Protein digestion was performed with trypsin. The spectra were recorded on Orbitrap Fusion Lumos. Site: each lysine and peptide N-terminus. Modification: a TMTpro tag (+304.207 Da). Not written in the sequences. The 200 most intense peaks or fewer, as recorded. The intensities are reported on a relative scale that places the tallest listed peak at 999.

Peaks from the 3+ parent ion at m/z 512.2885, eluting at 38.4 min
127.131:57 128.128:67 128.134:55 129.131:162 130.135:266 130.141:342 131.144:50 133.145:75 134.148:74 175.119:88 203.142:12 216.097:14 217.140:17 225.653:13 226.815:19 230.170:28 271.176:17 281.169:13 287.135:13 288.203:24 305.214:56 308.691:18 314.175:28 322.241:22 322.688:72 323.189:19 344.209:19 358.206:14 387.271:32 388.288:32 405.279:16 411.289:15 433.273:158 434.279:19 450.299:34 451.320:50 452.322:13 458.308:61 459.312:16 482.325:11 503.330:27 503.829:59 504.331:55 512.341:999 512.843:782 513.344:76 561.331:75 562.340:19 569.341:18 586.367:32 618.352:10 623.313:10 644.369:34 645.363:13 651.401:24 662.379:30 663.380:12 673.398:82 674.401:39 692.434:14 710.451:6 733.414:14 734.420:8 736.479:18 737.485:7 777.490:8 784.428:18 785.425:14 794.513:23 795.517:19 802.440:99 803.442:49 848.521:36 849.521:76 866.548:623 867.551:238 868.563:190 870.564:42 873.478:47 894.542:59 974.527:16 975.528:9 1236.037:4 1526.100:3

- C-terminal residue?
  That is arginine (R).

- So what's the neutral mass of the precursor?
  By the relation M = (m/z − 1.00728) × 3, M is 1533.844 Da.

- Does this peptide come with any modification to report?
  None to report.

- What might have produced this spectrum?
  * QQTAESQAVIR (very strong)

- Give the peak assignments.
  175.119 (y1+), 288.203 (y2+), 387.271 (y3+), 458.308 (y4+), 586.367 (y5+), 673.398 (y6+), 802.440 (y7+), 873.478 (y8+), 974.527 (y9+), 433.273 (b1+), 561.331 (b2+), 662.379 (b3+), 733.414 (b4+), 271.176 (y2-NH3+), 569.341 (y5-NH3+), 784.428 (y7-H2O+), 644.369 (b3-H2O+), 405.279 (a1+), 287.135 (internal-SQA), 305.214 (tag ion), 127.131 (reporter), 128.128 (reporter), 128.134 (reporter), 129.131 (reporter), 130.135 (reporter), 130.141 (reporter), 131.144 (reporter), 133.145 (reporter), 134.148 (reporter), 434.279 (b1+ isotope), 459.312 (y4+ isotope), 562.340 (b2+ isotope), 663.380 (b3+ isotope), 674.401 (y6+ isotope), 734.420 (b4+ isotope), 785.425 (y7-H2O+ isotope), 803.442 (y7+ isotope), 975.528 (y9+ isotope)

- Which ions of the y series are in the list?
  y1, y2, y3, y4, y5, y6, y7, y8 and y9.

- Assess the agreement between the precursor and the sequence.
  The error is +0.1 ppm relative to the theoretical m/z of 512.2885.

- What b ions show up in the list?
  b1, b2, b3 and b4.

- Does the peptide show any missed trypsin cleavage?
  Zero missed sites.